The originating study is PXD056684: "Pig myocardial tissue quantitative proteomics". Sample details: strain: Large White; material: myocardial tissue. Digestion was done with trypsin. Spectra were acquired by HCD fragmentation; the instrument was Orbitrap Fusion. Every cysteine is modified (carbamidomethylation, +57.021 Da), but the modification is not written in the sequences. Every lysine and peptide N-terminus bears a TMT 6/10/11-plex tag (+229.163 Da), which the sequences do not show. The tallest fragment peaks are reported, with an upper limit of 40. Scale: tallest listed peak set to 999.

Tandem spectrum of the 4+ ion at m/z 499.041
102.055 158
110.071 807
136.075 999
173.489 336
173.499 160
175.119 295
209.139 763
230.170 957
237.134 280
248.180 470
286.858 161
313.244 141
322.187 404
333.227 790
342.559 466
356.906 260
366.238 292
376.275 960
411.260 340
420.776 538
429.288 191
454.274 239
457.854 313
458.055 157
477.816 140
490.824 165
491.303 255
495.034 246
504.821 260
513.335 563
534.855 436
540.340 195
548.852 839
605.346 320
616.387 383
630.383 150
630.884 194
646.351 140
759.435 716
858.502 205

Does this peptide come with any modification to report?
No, none to report.

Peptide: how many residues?
It has 11 residues.

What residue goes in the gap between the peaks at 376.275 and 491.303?
Measured gap 115.028 versus residue mass 115.027: a match to aspartate (D).

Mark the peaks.
y1 (376.275) | y2 (491.303) | y3 (605.346) | b3++ (429.288) | b4++ (477.816) | b5++ (513.335) | b5+++ (342.559) | b6++ (548.852) | b6+++ (366.238) | b7++ (630.383) | b3-NH3++ (420.776) | b5-NH3++ (504.821) | b6-NH3++ (540.340) | imm(E) (102.055) | imm(Y) (136.075) | cleaved tag (230.170) | b7++ iso1 (630.884)

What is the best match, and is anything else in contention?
{"RKNPAAYENDK": "secure, 99%"}